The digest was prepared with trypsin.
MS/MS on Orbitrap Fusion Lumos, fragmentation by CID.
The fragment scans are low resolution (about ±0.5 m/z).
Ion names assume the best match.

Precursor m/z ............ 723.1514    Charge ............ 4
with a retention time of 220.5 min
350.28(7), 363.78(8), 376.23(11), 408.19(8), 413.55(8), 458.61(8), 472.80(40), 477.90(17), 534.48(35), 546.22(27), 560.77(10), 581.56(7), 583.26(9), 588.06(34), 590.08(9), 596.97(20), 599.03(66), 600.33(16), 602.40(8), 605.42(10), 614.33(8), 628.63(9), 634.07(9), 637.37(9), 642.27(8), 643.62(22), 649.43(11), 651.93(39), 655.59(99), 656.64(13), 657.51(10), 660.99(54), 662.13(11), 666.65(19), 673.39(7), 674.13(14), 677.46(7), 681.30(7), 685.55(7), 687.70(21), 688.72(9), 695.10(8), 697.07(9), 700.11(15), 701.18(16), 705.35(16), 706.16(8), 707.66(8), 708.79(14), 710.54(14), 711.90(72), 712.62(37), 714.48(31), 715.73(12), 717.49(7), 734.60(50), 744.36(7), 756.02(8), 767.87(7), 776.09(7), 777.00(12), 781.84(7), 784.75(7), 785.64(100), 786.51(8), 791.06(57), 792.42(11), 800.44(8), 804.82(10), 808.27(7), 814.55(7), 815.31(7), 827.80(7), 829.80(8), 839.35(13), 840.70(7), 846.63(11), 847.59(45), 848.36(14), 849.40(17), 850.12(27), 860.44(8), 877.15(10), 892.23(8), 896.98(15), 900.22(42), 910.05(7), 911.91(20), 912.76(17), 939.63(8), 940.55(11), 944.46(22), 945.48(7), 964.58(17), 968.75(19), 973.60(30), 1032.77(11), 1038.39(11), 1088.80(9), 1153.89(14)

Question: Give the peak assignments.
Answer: {"y1 +K[+229.1629]": 376.23, "y7^2+": 534.48, "y8^2+ +E": 599.03, "y9^2+ +L": 655.59, "y10^2+ +L": 711.90, "y11^2+ +F": 785.64, "y12^2+ +Q": 849.40, "y13^2+ +T": 900.22, "y14^2+ +F": 973.60, "y15^2+ +E": 1038.39, "b4": 744.36, "b5^2+ +A": 408.19, "b6 +E": 944.46, "b6^2+": 472.80, "b8^2+ +FT": 596.97, "b9^2+ +Q": 660.99, "b10^2+ +F": 734.60, "b11^2+ +L": 791.06, "b12^2+ +L": 847.59, "b13^2+ +E": 911.91, "b14^2+ +I": 968.75, "b15^2+ +Q": 1032.77, "b17^2+ +LE": 1153.89, "b6 iso1": 945.48}

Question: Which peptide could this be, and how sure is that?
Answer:
1. [+229.1629]-HLTYAEFTQFLLEIQLEHAK[+229.1629] [99%]

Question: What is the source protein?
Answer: Electrogenic aspartate/glutamate antiporter SLC25A13, mitochondrial (Slc25a13, F1LZW6), residues 145 to 164.